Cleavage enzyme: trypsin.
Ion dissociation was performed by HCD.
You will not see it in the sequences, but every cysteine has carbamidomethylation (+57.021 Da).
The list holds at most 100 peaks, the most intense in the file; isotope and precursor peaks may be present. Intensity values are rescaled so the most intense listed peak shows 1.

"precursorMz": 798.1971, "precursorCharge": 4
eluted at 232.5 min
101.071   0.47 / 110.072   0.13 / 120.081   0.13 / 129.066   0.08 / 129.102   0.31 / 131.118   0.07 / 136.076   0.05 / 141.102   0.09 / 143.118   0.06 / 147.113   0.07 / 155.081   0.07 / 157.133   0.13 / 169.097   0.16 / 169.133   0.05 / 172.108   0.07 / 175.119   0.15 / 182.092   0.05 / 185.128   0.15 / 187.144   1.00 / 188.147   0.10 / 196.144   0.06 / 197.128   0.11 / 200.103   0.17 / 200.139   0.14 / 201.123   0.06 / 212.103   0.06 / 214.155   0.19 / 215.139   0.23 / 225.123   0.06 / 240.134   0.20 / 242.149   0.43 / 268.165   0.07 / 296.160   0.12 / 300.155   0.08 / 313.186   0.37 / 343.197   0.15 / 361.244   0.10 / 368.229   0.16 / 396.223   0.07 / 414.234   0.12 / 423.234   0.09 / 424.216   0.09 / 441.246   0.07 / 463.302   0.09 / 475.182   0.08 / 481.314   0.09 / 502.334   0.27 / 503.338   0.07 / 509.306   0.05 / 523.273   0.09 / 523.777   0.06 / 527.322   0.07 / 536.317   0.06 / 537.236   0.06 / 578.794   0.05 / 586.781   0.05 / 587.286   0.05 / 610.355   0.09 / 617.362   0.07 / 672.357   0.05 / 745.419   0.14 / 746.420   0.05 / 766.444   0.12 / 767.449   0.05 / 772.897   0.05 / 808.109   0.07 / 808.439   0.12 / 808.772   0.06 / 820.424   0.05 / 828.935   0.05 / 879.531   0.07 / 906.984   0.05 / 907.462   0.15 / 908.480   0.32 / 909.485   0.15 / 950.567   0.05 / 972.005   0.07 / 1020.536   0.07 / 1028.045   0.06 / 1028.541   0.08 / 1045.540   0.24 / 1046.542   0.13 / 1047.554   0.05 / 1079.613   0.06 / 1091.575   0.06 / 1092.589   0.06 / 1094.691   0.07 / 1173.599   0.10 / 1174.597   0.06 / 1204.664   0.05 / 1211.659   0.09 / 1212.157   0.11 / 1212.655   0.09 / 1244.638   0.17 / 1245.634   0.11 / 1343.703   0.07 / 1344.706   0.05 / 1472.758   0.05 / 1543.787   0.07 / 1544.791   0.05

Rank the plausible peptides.
TLQALQIPAAKLEGVLAEVAQHYQDTLIR (near certain)

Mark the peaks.
Q immonium	101.071
H immonium	110.072
Y immonium	136.076
internal-PA-CO	141.102
internal-AL-CO	157.133
internal-PA	169.097
internal-QA-CO	172.108
y1	175.119
internal-AL	185.128
a2	187.144
a2 iso1	188.147
b2-H2O	197.128
internal-QA	200.103
internal-AK	200.139
internal-LQ-CO	214.155
b2	215.139
internal-PAA	240.134
internal-LQ	242.149
internal-LEG	300.155
internal-LQA	313.186
b3	343.197
internal-PAAK	368.229
b4-H2O	396.223
b4	414.234
internal-QALQ	441.246
internal-PAAKL	481.314
y4	502.334
y4 iso1	503.338
b5-H2O	509.306
y8++	523.273
y8++ iso1	523.777
b5	527.322
y9-NH3++	578.794
internal-PAAKLE	610.355
y5	617.362
y11++	672.357
y6	745.419
y6 iso1	746.420
y22+++	808.109
y22+++ iso1	808.439
y22+++ iso2	808.772
y14-NH3++	820.424
y14++	828.935
y16++	906.984
y7	908.480
y7 iso1	909.485
y18++	1028.045
y18++ iso1	1028.541
y8	1045.540
y8 iso1	1046.542
y8 iso2	1047.554
y9	1173.599
y9 iso1	1174.597
y22++	1211.659
y22++ iso1	1212.157
y22++ iso2	1212.655
y10	1244.638
y10 iso1	1245.634
y11	1343.703
y11 iso1	1344.706
y12	1472.758
y13	1543.787
y13 iso1	1544.791

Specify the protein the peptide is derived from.
Ras GTPase-activating-like protein IQGAP1 (IQGAP1, P46940), residues 557 to 585.